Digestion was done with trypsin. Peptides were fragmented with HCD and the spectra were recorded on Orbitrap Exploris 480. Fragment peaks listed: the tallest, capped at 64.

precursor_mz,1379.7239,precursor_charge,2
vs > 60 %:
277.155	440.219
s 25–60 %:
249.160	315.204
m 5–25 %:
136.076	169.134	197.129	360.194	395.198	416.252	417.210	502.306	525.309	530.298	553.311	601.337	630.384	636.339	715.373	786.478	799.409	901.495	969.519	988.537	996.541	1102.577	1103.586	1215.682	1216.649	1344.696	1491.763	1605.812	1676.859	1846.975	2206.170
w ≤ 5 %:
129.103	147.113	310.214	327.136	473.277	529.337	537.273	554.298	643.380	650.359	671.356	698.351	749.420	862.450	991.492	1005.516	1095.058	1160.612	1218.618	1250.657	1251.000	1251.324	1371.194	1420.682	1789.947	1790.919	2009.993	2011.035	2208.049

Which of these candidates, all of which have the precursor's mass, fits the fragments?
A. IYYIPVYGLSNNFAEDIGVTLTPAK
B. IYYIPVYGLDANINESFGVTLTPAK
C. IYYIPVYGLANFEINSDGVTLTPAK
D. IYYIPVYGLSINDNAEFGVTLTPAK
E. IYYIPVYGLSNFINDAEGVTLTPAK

C = IYYIPVYGLANFEINSDGVTLTPAK.

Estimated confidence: high
Interpreted peaks: {"440.219": "b3", "277.155": "b2", "315.204": "y3", "249.160": "a2", "1103.586": "y21++", "416.252": "y4", "1102.577": "y11", "786.478": "y8", "136.076": "imm. Y", "1344.696": "y13", "630.384": "y6", "525.309": "a4", "530.298": "PVYGL internal", "360.194": "PVY internal", "1605.812": "y15", "988.537": "y10", "1676.859": "y16", "601.337": "PVYGLA internal", "1215.682": "y12", "553.311": "b4", "197.129": "PV internal", "2206.170": "y21", "169.134": "PV-CO internal", "1491.763": "y14", "1846.975": "y18", "969.519": "b8", "901.495": "y9", "1095.058": "y21-NH3++", "537.273": "YYIP internal", "749.420": "b6", "473.277": "YIPV internal", "529.337": "y5", "1005.516": "y19++", "327.136": "YY internal", "129.103": "y1-H2O", "147.113": "y1", "1371.194": "p-NH3++", "650.359": "b5", "310.214": "IPV internal", "1250.657": "b11-NH3", "1789.947": "y17", "2009.993": "y19"}